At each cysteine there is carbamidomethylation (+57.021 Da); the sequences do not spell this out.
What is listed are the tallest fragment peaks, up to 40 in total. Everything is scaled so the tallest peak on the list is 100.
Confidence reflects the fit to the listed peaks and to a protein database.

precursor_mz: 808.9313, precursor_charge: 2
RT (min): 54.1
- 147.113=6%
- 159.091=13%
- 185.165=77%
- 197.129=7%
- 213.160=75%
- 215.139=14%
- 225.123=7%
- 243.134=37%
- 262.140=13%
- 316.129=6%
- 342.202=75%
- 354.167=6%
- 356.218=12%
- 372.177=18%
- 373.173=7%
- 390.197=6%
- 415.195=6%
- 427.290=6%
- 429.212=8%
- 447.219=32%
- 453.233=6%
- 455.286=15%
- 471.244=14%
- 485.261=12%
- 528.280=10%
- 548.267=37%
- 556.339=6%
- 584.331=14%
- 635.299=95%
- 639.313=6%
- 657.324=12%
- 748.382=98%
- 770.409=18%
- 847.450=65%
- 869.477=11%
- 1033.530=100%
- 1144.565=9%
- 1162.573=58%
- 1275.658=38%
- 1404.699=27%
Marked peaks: y1 +K (147.113), y2 +D (262.140), y3 +Q (390.197), y4 +G (447.219), y5 +T (548.267), y6 +S (635.299), y7 +L (748.382), y8 +V (847.450), y9 +W (1033.530), y10 +E (1162.573), y11 +L (1275.658), y12 +E (1404.699), b2 +VL (213.160), b3 +E (342.202), b4 +L (455.286), b5 +E (584.331), b6 +W (770.409), b7 +V (869.477), y3-NH3 (373.173), y4-H2O (429.212), y10-H2O (1144.565), a2 (185.165), a4 (427.290), internal-LE-CO (215.139), internal-LE-H2O (225.123), internal-LE (243.134), internal-EW (316.129), internal-ELE-H2O (354.167), internal-LEL (356.218), internal-ELE (372.177), internal-EWV (415.195), internal-LELE (485.261), internal-LEWV (528.280), W immonium (159.091)
Peptide: VLELEWVLSTGQDK (0.99)
Elemental formula: C73H117N17O24; Calculated mass: 1615.8457 Da; Share of listed intensity explained: 95%; Protein match: WD repeat and FYVE domain-containing protein 2 (WDFY2, Q96P53); Location: 123-136; Measured neutral mass: 1615.848 Da

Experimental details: The analysed material came from Homo sapiens. The fragments were produced by HCD.